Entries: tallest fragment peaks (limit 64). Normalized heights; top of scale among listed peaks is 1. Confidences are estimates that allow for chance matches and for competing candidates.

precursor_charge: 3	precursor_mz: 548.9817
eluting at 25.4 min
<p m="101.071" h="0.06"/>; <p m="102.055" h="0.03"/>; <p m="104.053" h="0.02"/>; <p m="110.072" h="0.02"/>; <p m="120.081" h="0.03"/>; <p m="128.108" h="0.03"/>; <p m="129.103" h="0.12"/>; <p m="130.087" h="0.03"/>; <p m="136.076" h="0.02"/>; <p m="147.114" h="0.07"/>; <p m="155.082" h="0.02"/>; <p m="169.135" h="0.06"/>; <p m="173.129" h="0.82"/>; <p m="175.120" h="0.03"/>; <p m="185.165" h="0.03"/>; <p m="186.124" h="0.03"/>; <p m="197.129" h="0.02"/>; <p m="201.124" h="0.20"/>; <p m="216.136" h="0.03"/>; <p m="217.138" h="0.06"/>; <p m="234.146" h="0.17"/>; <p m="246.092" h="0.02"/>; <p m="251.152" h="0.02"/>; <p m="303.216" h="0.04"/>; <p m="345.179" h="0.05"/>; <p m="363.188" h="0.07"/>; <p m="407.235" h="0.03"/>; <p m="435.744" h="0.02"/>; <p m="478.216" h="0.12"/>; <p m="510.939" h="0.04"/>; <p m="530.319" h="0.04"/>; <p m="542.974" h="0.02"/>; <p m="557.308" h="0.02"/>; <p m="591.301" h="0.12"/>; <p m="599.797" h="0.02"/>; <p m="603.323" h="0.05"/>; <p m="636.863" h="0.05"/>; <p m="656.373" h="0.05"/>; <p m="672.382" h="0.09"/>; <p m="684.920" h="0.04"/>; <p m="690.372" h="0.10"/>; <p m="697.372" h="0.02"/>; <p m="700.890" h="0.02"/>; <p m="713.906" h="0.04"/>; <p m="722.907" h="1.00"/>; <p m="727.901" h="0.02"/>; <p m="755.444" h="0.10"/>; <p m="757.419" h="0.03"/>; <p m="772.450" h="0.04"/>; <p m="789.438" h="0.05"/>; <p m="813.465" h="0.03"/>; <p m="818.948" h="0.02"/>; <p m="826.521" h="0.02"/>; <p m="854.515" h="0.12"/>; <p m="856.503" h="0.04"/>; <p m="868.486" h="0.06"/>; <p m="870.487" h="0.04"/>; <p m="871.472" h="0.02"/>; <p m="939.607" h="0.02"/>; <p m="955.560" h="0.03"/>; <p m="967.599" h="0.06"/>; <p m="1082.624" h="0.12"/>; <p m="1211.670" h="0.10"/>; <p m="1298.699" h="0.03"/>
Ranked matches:
* TVTAIRDVVVIDESK, 0.99
PTMs: none | Calculated monoisotopic mass: 1643.9094 Da | Mass error: +8.4 ppm | Explained intensity: 66% | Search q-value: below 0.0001 | Organism: Methanococcus maripaludis
Marked peaks: imm. E 102.055, y1-H2O+ 129.103, y1-NH3+ 130.087, y1+ 147.114, a2+ 173.129, b2+ 201.124, y2-H2O+ 216.136, y2+ 234.146, y3-H2O+ 345.179, y3+ 363.188, y4+ 478.216, parent-H2O+++ 542.974, y5+ 591.301, y11++ 636.863, y12++ 672.382, y6+ 690.372, y13-H2O++ 713.906, y13++ 722.907, b7+ 757.419, y7+ 789.438, b9+ 955.560

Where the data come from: The study covers Nitratidesulfovibrio vulgaris str. Hildenborough and Methanococcus maripaludis S2. The sample: material: whole cells; medium: CCMA medium, anaerobic, 37 °C; time: stationary phase. The proteins had been digested by trypsin. Instrument used: Orbitrap Exploris 480. Fragmentation used: HCD.